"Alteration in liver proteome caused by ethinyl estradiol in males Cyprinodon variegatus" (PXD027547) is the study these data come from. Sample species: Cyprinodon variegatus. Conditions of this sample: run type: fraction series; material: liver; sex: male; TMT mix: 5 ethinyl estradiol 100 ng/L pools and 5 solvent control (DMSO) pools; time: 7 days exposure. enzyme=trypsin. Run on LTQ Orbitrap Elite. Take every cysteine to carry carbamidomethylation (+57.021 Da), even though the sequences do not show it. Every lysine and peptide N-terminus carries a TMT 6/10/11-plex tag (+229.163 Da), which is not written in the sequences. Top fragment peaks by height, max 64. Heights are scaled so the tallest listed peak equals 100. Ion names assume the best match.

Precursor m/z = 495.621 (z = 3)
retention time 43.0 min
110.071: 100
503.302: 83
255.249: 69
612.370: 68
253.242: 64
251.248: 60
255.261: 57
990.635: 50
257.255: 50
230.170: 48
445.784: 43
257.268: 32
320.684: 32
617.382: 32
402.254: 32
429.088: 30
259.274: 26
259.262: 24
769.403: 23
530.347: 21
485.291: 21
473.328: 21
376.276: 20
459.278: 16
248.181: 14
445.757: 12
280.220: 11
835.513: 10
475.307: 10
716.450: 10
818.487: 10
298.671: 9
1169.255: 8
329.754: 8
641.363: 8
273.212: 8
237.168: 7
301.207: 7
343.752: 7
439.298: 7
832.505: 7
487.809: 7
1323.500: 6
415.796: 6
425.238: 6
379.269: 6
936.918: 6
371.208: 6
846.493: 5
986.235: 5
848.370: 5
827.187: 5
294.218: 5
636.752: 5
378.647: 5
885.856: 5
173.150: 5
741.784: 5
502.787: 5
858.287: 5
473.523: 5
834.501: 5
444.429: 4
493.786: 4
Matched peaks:
ion	m/z
y1	376.276
y2	473.328
y2++	237.168
y3	530.347
y4	617.382
y5	716.450
b1	301.207
b2	402.254
b3	503.302
b4++	320.684
b5	769.403
b3-H2O	485.291
a1	273.212
a3	475.307
imm(H)	110.071
whole tag	230.170
Ranked matches:
1. ATTHEVSGPK	99%
Molecular formula: C59[13C]8H111N15[15N]2O20
Intensity explained: 37%
Cleavages seen: 9 of 9
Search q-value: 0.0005